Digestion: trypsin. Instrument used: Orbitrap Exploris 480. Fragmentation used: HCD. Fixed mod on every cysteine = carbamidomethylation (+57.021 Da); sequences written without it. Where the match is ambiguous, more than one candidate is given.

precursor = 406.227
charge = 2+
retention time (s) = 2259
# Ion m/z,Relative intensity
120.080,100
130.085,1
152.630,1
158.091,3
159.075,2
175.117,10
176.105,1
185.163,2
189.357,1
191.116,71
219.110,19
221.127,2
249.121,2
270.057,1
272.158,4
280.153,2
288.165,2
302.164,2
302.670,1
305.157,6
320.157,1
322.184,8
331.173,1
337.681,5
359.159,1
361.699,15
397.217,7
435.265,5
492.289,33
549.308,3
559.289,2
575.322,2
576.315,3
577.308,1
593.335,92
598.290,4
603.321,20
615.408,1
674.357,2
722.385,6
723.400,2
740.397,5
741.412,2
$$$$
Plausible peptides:
1. AFTGLFR: 0.99
Chemical formula: C39H58N10O9
Share of listed intensity explained: 87%
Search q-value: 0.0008
Peak annotations: 175.117 [y1] | 322.184 [y2] | 435.265 [y3] | 492.289 [y4] | 593.335 [y5] | 740.397 [y6] | 219.110 [b2] | 320.157 [b3] | 158.091 [y1-17] | 305.157 [y2-17] | 575.322 [y5-18] | 288.165 [y5-18^2+] | 722.385 [y6-18] | 361.699 [y6-18^2+] | 191.116 [a2] | 397.217 [precursor-18^2+] | 159.075 [int. TG] | 221.127 [int. FT-28] | 249.121 [int. FT] | 272.158 [int. TGL] | 120.080 [imm. F]